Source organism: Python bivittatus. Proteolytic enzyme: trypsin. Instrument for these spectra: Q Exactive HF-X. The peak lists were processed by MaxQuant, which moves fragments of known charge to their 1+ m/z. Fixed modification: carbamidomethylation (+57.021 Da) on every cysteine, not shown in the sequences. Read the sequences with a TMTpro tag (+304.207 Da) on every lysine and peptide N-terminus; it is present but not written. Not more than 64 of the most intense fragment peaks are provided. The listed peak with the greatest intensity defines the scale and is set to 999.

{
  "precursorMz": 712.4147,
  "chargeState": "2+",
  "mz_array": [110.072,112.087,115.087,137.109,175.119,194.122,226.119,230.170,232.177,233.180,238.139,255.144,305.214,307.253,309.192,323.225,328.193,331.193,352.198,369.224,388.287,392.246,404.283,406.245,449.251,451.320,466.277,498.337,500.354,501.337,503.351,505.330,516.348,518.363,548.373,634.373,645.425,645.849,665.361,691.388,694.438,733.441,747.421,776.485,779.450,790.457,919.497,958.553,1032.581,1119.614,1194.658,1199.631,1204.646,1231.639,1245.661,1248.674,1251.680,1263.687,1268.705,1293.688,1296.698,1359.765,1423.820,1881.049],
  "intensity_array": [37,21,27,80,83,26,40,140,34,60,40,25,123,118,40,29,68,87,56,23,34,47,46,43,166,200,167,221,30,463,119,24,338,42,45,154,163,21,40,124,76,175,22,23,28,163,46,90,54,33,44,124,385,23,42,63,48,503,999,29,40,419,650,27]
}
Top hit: SLEVPQPPPR, high, 99%
Modified residues: only the fixed ones; Molecular formula: C58[13C]7H107N15[15N]2O18; Calculated mass: 1422.8156 Da; Cleavages seen: 7 of 9; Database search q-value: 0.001; Taxon: Python bivittatus; Precursor neutral mass: 1422.815 Da; Stretches of unproven order: P5-Q6
Annotated peaks: 175.119 = y1, 369.224 = y3, 466.277 = y4, 691.388 = y6, 790.457 = y7, 919.497 = y8, 1032.581 = y9, 392.246 = b1, 505.330 = b2, 634.373 = b3, 733.441 = b4, 958.553 = b6, 255.144 = y2-NH3, 352.198 = y3-NH3, 449.251 = y4-NH3, 1423.820 = p, 112.087 = imm R-NH3, 305.214 = cleaved tag